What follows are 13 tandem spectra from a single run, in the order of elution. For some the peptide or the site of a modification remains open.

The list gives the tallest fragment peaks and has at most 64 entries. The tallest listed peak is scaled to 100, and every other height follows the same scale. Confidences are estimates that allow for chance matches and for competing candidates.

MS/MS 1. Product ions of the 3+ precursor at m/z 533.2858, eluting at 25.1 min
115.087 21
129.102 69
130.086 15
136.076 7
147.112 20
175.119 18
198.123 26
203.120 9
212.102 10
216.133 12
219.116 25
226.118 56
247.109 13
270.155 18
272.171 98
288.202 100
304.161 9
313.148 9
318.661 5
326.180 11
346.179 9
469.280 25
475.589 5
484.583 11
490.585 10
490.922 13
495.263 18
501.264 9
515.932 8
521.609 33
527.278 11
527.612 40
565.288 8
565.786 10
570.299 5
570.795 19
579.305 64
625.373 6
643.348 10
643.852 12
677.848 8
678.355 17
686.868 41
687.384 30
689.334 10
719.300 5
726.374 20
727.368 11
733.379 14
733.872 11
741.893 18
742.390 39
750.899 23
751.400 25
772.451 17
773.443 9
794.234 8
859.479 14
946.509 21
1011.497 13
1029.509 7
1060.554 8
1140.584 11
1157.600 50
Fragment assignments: y1-18 = 129.10; y1-17 = 130.09; y1 = 147.11; a2 = 198.12; PN internal = 212.10; SK internal = 216.13; b2 = 226.12; b3 = 313.15; y4 = 469.28; precursor-18^3 = 527.28; precursor-17^3 = 527.61; b10^2 = 565.29; b10^2+i = 565.79; y10-18^2 = 570.30; y10-17^2 = 570.80; y10^2 = 579.31; y5 = 625.37; y11^2 = 643.35; y11^2+i = 643.85; y12-17^2 = 678.36; y12^2 = 686.87; PNSSFR internal = 689.33; b13^2 = 726.37; y13-18^2 = 741.89; y13-17^2 = 742.39; y13^2 = 750.90; y13^2+i = 751.40; y6 = 772.45; y7 = 859.48; y8 = 946.51; y9 = 1060.55; y10-17 = 1140.58; y10 = 1157.60
Possible sequences:
* PQSKPNSSFRPPQK | very strong
Molecular formula: C70H112N22O21
Protein: Serine/threonine-protein kinase PAK 6 (PAK6, Q9NQU5)
Order taken from the database: P11-Q13

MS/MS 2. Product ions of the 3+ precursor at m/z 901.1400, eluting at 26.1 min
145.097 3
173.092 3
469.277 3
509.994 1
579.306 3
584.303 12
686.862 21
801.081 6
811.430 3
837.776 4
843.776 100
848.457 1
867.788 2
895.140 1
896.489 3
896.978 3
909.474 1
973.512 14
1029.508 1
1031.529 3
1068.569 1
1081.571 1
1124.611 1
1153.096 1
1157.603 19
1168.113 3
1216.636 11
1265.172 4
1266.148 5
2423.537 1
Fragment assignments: a2 = 145.10; b2 = 173.09; y4 = 469.28; y10^2 = 579.31; PPSSSK internal = 584.30; y12^2 = 686.86; y23^3 = 811.43; y24^3 = 843.78; precursor-18^3 = 895.14; y16^2 = 896.49; y18^2 = 973.51; y21^2 = 1124.61; y10 = 1157.60; y22^2 = 1168.11; y23^2 = 1216.64; y24^2 = 1265.17
Possible sequences:
* TAPPSSSKPGPPPQSKPNSSFRPPQK | strong
Molecular formula: C119H189N35O37
Protein: Serine/threonine-protein kinase PAK 6 (PAK6, Q9NQU5)
Order taken from the database: T1-A2, S6-K8, P9-G10, P11-Q14, S15-K16, P17-R22, P23-K26

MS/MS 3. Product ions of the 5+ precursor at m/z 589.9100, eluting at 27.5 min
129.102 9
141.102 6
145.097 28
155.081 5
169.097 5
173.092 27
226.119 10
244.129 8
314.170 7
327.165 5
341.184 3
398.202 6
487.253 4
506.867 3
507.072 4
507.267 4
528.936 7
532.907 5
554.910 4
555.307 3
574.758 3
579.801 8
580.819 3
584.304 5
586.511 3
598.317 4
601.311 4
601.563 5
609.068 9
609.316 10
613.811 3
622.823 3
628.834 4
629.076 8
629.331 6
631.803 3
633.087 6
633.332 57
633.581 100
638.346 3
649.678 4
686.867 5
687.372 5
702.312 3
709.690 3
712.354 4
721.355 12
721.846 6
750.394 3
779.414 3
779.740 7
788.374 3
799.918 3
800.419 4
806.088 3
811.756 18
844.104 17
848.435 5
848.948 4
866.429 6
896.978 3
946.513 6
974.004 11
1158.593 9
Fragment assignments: y1-18 = 129.10; a2 = 145.10; b2-18 = 155.08; b2 = 173.09; b3-18 = 226.12; b3 = 244.13; b4-18 = 327.17; KPN(+0.98) internal = 341.18; b5-18 = 398.20; PSSSK internal = 487.25; y10^2 = 579.80; PPSSSK internal = 584.30; precursor-17^5 = 586.51; y16^3 = 598.32; y18^3 = 649.68; y12^2 = 687.37; y21^3 = 750.39; y22^3 = 779.41; y14^2 = 799.92; y14^2+i = 800.42; y23^3 = 811.76; y24^3 = 844.10; y15^2 = 848.44; y16^2 = 896.98; y8 = 946.51; y18^2 = 974.00; y10 = 1158.59
Possible sequences:
* TAATAPPSSSKPGPPPQSKPN(+0.98)SSFRPPQK | strong
Molecular formula: C129H205N37O42
Protein: Serine/threonine-protein kinase PAK 6 (PAK6, Q9NQU5)
Order taken from the database: T1-A2, T4-A5, S9-K11, P12-G13, P16-Q17, S18-K19, P20-N21, S22-K29

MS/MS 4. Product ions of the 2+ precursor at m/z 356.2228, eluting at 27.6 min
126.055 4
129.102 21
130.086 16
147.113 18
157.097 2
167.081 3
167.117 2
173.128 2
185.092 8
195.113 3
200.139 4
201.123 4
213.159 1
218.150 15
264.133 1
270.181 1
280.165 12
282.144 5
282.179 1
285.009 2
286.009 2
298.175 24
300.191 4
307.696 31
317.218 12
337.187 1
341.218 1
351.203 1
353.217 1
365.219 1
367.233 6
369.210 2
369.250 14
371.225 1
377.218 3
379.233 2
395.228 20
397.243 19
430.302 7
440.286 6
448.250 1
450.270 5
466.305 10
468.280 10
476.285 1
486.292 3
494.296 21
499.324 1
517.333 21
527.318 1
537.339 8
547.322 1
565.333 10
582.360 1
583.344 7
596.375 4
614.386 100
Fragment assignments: y1-18 = 129.10; y1-17 = 130.09; y1 = 147.11; PS-28 internal = 157.10; PS-18 internal = 167.08; a2 = 167.12; PS internal = 185.09; b2 = 195.11; y2-18 = 200.14; y2-17 = 201.12; LV internal = 213.16; y2 = 218.15; b3-18 = 264.13; PSL-18 internal = 280.17; b3 = 282.14; PSL internal = 298.18; y3-17 = 300.19; y6^2 = 307.70; y3 = 317.22; a4 = 367.23; SLVA internal = 371.23; b4-18 = 377.22; b4 = 395.23; PSLV internal = 397.24; y4 = 430.30; a5 = 466.31; PSLVA internal = 468.28; b5-18 = 476.29; b5 = 494.30; y5-18 = 499.32; y5 = 517.33; a6 = 537.34; b6-18 = 547.32; b6 = 565.33; y6-18 = 596.38; y6 = 614.39
Possible sequences:
* PPSLVAK | very strong
Molecular formula: C33H58N8O9
Protein: Serine/threonine-protein kinase PAK 6 (PAK6, Q9NQU5)
Order taken from the database: none

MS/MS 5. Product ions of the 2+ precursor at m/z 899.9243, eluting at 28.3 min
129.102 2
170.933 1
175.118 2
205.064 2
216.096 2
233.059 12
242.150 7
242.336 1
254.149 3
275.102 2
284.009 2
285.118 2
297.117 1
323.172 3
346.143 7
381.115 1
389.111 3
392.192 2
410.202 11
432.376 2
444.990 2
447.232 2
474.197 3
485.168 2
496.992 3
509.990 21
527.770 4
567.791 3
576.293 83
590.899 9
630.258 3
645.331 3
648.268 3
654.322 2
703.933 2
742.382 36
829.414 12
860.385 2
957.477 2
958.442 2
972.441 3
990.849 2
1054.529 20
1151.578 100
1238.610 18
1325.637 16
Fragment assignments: y1 = 175.12; TN internal = 216.10; PPGA internal = 323.17; PPGAS internal = 410.20; y4 = 447.23; b4 = 474.20; y11^2 = 527.77; y12^2 = 576.29; b6-18 = 630.26; y6 = 645.33; b6 = 648.27; y14-18^2 = 654.32; y7 = 742.38; y8 = 829.41; y10 = 957.48; y11 = 1054.53; y12 = 1151.58; y13 = 1238.61; y14 = 1325.64
Possible sequences:
* AC(+57.02)LQ(+0.98)SSPPGASPPTGTNR | very strong
Molecular formula: C73H119N23O28S
Protein: Serine/threonine-protein kinase PAK 6 (PAK6, Q9NQU5)
Order taken from the database: A1-Q4, G9-A10, P13-T14, G15-N17

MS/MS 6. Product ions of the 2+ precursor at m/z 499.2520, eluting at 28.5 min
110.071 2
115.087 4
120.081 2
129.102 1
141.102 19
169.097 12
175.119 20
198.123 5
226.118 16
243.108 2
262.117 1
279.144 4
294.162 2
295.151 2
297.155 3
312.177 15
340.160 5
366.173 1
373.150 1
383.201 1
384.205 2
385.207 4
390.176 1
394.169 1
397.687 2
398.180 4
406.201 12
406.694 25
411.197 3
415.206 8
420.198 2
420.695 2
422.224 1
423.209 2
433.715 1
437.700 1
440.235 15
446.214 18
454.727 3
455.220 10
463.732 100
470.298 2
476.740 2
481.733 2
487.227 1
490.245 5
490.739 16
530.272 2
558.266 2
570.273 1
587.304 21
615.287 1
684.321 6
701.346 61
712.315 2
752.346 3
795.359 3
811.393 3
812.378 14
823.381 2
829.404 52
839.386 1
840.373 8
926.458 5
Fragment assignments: imm H = 110.07; imm F = 120.08; a2 = 141.10; b2 = 169.10; y1 = 175.12; PQ-28 internal = 198.12; PQ internal = 226.12; QN internal = 243.11; NF internal = 262.12; b3-18 = 279.14; y2-17 = 295.15; b3 = 297.16; y2 = 312.18; PQN internal = 340.16; a4 = 383.20; QNF internal = 390.18; b4-17 = 394.17; y6-17^2 = 406.69; b4 = 411.20; y6^2 = 415.21; y3-18 = 422.22; y3-17 = 423.21; y3 = 440.24; y7-17^2 = 455.22; y7^2 = 463.73; PQNF internal = 487.23; precursor-18^2 = 490.25; precursor-17^2 = 490.74; a5 = 530.27; b5 = 558.27; y4-17 = 570.27; y4 = 587.30; PQNFQ internal = 615.29; y5-17 = 684.32; y5 = 701.35; PQNFQH internal = 752.35; y6-17 = 812.38; b7 = 823.38; y6 = 829.40; y7 = 926.46
Possible sequences:
* APQNFQHR | very strong
Molecular formula: C43H64N16O12
Protein: Serine/threonine-protein kinase PAK 6 (PAK6, Q9NQU5)
Order taken from the database: none

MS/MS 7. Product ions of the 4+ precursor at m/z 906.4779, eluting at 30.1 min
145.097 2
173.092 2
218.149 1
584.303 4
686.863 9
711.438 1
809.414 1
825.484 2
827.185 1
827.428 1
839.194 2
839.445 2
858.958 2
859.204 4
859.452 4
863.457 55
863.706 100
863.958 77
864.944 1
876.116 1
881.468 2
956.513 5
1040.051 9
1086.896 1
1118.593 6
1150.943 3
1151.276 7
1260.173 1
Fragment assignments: a2 = 145.10; b2 = 173.09; y2 = 218.15; y7 = 711.44; y8 = 825.48; y32^4 = 839.19; y32^4+i = 839.45; y33^4 = 863.46; y33^4+i = 863.71; y33^4+2i = 863.96; y27^3 = 956.51; y19^2 = 1040.05; y32^3 = 1118.59; y33^3 = 1150.94; y33^3+i = 1151.28; y23^2 = 1260.17
Possible sequences:
* TAPPSSSKPGPPPQSKPNSSFRPPQKDNPPSLVAK | weak

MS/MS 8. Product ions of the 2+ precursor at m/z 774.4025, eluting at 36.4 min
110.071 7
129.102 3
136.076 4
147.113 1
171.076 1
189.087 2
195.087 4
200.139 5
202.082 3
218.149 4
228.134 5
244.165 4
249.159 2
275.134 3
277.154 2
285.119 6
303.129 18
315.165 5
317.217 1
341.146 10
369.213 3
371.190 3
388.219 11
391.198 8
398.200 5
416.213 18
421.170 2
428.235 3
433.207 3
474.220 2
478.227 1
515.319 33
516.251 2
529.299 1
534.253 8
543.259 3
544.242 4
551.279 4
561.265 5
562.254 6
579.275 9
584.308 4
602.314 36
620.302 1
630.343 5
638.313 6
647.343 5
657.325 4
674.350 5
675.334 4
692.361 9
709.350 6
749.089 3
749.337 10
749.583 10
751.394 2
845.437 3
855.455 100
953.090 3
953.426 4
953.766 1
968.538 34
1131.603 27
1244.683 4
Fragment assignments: y1-18 = 129.10; imm Y = 136.08; y1 = 147.11; b2-18 = 171.08; b2 = 189.09; y2-18 = 200.14; SN internal = 202.08; y2 = 218.15; NL internal = 228.13; LY-28 internal = 249.16; a3 = 275.13; LY internal = 277.15; b3-18 = 285.12; b3 = 303.13; SNL internal = 315.17; y3 = 317.22; PQD internal = 341.15; PTVA internal = 369.21; y7-17^2 = 371.19; a4 = 388.22; NLY internal = 391.20; b4-18 = 398.20; b4 = 416.21; y8^2 = 428.24; SNLY internal = 478.23; y5 = 515.32; a5 = 551.28; b5-18 = 561.27; b5-17 = 562.25; b5 = 579.28; y6 = 630.34; PQDPTV internal = 638.31; b6-18 = 674.35; b6-17 = 675.33; b6 = 692.36; y8 = 855.46; y9 = 968.54; y10 = 1131.60; y11 = 1244.68
Possible sequences:
* TSNLYLPQDPTVAK isolated at M+1 | strong
Molecular formula: C69H111N17O23
Protein: Serine/threonine-protein kinase PAK 6 (PAK6, Q9NQU5)
Order taken from the database: T1-S2, P7-Q8, P10-T11

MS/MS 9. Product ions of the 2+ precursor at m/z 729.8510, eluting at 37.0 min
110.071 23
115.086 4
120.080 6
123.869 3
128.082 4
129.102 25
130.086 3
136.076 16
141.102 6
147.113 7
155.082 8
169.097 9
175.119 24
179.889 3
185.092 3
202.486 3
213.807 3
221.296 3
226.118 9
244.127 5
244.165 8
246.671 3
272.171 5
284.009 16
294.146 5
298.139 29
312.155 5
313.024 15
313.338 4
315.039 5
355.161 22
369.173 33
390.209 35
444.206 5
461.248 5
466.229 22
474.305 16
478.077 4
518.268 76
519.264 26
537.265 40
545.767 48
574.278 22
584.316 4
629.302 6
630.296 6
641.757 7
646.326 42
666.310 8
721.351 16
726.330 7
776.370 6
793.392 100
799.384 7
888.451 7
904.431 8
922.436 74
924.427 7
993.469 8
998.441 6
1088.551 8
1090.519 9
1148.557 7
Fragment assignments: imm F = 120.08; PA-28 internal = 141.10; GP internal = 155.08; PA internal = 169.10; y1 = 175.12; GPA internal = 226.12; b3-18 = 294.15; PAE internal = 298.14; b3 = 312.16; GPAE internal = 355.16; b4 = 369.17; y3 = 390.21; y4 = 461.25; b5 = 466.23; y5 = 518.27; b6 = 537.27; y10^2 = 545.77; y11^2 = 574.28; y6-17 = 629.30; y6 = 646.33; b7 = 666.31; y7-17 = 776.37; y7 = 793.39; y8-18 = 904.43; y8 = 922.44; y9 = 993.47; y10 = 1090.52
Possible sequences:
* (-17.03)-QSLGPAEFQGASQR | very strong
Molecular formula: C62H95N19O22
Protein: Serine/threonine-protein kinase PAK 6 (PAK6, Q9NQU5)
Order taken from the database: Q1-L3, S12-Q13

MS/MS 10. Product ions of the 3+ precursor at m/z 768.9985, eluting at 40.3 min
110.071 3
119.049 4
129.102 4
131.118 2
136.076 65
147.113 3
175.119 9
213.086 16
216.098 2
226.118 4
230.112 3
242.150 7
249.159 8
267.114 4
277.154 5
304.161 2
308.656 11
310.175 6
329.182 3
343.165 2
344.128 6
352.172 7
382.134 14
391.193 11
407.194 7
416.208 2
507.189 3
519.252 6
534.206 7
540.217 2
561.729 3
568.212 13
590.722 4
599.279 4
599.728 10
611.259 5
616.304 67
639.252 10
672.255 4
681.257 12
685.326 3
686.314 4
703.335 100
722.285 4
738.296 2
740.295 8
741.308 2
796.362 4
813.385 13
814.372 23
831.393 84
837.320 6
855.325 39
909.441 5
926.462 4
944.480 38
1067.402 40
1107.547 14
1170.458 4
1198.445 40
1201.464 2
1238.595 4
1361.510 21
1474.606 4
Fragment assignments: imm H = 110.07; imm Y = 136.08; y1 = 175.12; DP internal = 213.09; QS internal = 216.10; PQ internal = 226.12; LQ internal = 242.15; YL-28 internal = 249.16; YL internal = 277.15; y2 = 304.16; y5^2 = 308.66; LQS internal = 329.18; y6-18^2 = 343.17; PDM internal = 344.13; y6^2 = 352.17; b3 = 382.13; y3 = 391.19; y7-18^2 = 407.19; PDMY internal = 507.19; y4 = 519.25; b9^2 = 534.21; a4 = 540.22; b4 = 568.21; b10-18^2 = 590.72; y5-17 = 599.28; b10^2 = 599.73; a5 = 611.26; y5 = 616.30; b5 = 639.25; b11-18^2 = 672.26; b11^2 = 681.26; y6-18 = 685.33; y6-17 = 686.31; y6 = 703.34; b6-18 = 722.29; b6 = 740.30; y7-18 = 813.39; y7-17 = 814.37; y7 = 831.39; b7-18 = 837.32; b7 = 855.33; y8-18 = 926.46; y8 = 944.48; b9 = 1067.40; y9 = 1107.55; a10 = 1170.46; b10 = 1198.45; y10 = 1238.60; b11 = 1361.51; b12 = 1474.61
Possible sequences:
* DEHWATDPDMYLQSPQSER | very strong
Molecular formula: C98H141N27O36S
Protein: Serine/threonine-protein kinase PAK 6 (PAK6, Q9NQU5)
Order taken from the database: D1-H3, P8-D9

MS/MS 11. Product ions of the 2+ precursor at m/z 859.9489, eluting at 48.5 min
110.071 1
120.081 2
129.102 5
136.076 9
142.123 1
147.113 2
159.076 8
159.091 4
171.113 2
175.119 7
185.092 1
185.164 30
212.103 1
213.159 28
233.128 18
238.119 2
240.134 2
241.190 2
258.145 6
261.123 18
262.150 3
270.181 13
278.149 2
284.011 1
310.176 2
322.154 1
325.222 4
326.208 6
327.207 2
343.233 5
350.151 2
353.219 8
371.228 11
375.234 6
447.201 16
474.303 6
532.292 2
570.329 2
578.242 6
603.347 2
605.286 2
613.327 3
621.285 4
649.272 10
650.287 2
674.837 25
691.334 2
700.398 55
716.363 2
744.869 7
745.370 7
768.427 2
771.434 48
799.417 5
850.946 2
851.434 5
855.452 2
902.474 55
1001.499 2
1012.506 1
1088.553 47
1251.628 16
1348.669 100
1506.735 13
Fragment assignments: imm Y = 136.08; GT internal = 159.08; imm W = 159.09; y1 = 175.12; a2 = 185.16; b2 = 213.16; PY-28 internal = 233.13; VGT-18 internal = 240.13; VGT internal = 258.15; PY internal = 261.12; y2 = 262.15; b3 = 270.18; YW-28 internal = 322.15; a4 = 343.23; YW internal = 350.15; b4-18 = 353.22; b4 = 371.23; y3 = 375.23; PYW internal = 447.20; y4 = 474.30; PYWM internal = 578.24; y5 = 603.35; y11^2 = 674.84; y6 = 700.40; y12-18^2 = 716.36; y13-18^2 = 744.87; y13-18^2+i = 745.37; y7 = 771.43; b7-18 = 799.42; precursor-18^2 = 850.95; precursor-17^2 = 851.43; y8 = 902.47; y9 = 1088.55; y10 = 1251.63; y11 = 1348.67; y13 = 1506.74
Possible sequences:
* LVGTPYWMAPEVISR | very strong
Molecular formula: C80H123N19O21S
Order taken from the database: L1-V2

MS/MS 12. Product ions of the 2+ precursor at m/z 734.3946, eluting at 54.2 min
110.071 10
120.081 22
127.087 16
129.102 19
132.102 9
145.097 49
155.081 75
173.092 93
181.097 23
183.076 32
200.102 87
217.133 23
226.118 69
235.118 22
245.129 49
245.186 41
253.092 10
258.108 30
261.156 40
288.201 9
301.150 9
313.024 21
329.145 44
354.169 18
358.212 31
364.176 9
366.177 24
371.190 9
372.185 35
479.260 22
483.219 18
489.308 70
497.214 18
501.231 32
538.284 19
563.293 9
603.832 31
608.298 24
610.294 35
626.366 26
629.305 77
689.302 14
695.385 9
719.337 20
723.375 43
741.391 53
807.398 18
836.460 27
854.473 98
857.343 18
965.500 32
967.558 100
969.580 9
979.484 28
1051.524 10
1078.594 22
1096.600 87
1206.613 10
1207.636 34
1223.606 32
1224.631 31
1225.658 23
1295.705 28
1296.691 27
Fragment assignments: imm H = 110.07; imm F = 120.08; y1 = 132.10; a2 = 145.10; b2-18 = 155.08; b2 = 173.09; AQ internal = 200.10; PF-28 internal = 217.13; b3-18 = 226.12; HP internal = 235.12; PF internal = 245.13; y2 = 245.19; DH internal = 253.09; QE internal = 258.11; TAQ internal = 301.15; AQE internal = 329.15; PFL internal = 358.21; LDH internal = 366.18; QEL internal = 371.19; b4 = 372.19; LLDH internal = 479.26; b5-18 = 483.22; y4 = 489.31; DHPF internal = 497.21; b5 = 501.23; y10-18^2 = 603.83; y5 = 626.37; y6-18 = 723.38; y6 = 741.39; y7-18 = 836.46; y7 = 854.47; y8 = 967.56; b9 = 979.48; y9-18 = 1078.59; y9 = 1096.60; y10-17 = 1207.64; b11 = 1223.61; y11 = 1295.71
Possible sequences:
* ATAQELLDHPFLL | very strong
Molecular formula: C68H106N16O20
Protein: Serine/threonine-protein kinase PAK 6 (PAK6, Q9NQU5)
Order taken from the database: A1-T2, A3-Q4, P10-F11

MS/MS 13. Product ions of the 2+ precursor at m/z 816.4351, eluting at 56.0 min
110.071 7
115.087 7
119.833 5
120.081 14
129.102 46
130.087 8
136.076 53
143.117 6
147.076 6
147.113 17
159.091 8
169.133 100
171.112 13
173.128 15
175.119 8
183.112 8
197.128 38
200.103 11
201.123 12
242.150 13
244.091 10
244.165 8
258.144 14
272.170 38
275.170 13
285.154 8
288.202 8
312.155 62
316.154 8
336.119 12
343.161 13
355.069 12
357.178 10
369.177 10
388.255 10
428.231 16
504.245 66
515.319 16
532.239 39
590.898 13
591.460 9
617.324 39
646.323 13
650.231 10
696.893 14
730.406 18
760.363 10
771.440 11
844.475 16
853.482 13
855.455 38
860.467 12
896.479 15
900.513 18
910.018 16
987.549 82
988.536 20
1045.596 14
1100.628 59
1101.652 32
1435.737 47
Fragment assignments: y1-18 = 129.10; y1-17 = 130.09; imm Y = 136.08; GL-28 internal = 143.12; y1 = 147.11; a2 = 169.13; GL internal = 171.11; IS-28 internal = 173.13; IS-18 internal = 183.11; b2 = 197.13; IS internal = 201.12; IQ internal = 242.15; y2-17 = 258.14; y2 = 275.17; b3 = 312.16; DGY internal = 336.12; LND internal = 343.16; DIQ internal = 357.18; b4 = 369.18; y3 = 388.26; a5 = 504.25; b5 = 532.24; y5 = 617.32; y6 = 730.41; y8 = 900.51; y9 = 987.55; y10 = 1100.63; y13 = 1435.74
Possible sequences:
* PVDGYISGLLNDIQK | very strong
Molecular formula: C73H118N18O24
Protein: Serine/threonine-protein kinase PAK 6 (PAK6, Q9NQU5)
Order taken from the database: P1-V2, G8-L9, N11-D12

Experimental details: The sample comes from Homo sapiens. The technique used to fragment the peptides was HCD.